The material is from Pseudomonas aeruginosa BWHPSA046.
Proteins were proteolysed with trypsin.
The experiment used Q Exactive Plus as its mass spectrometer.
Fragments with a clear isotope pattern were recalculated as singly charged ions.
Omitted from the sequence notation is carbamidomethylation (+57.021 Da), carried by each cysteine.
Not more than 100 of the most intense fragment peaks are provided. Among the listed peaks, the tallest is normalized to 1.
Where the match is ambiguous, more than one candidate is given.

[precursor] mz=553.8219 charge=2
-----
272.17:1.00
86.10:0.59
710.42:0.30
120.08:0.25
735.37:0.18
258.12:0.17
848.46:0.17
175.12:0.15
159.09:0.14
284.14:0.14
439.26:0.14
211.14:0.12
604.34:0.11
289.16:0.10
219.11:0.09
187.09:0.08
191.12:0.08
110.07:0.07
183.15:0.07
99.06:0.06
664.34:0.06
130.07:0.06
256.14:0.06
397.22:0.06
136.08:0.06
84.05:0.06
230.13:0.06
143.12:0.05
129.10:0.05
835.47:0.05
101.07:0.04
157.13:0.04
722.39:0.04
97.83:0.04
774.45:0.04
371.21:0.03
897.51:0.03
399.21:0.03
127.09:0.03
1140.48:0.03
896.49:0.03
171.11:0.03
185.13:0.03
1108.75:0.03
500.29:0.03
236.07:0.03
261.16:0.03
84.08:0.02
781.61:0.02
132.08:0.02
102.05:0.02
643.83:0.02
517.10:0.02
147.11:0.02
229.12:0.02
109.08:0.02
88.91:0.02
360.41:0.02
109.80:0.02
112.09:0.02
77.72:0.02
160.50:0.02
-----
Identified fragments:
  175.12 y1
  272.17 y2
  710.42 y6
  896.49 y7
  211.14 b2
  397.22 b3
  835.47 b7
  183.15 a2
  229.12 int LD
  256.14 int PW-CO
  284.14 int PW
  439.26 int PLLD
  722.39 int PWPLLD
  86.10 imm(L/I)
  112.09 imm(R-NH3)
  159.09 imm(W)
Peptide matches: {"IPWPLLDPR": "98%"}
PTMs: none
Monoisotopic mass: 1105.6284 Da
Precursor error: +0.8 ppm
Intensity explained: 54%
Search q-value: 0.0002
Stretches of unproven order: I1-P2, P4-D7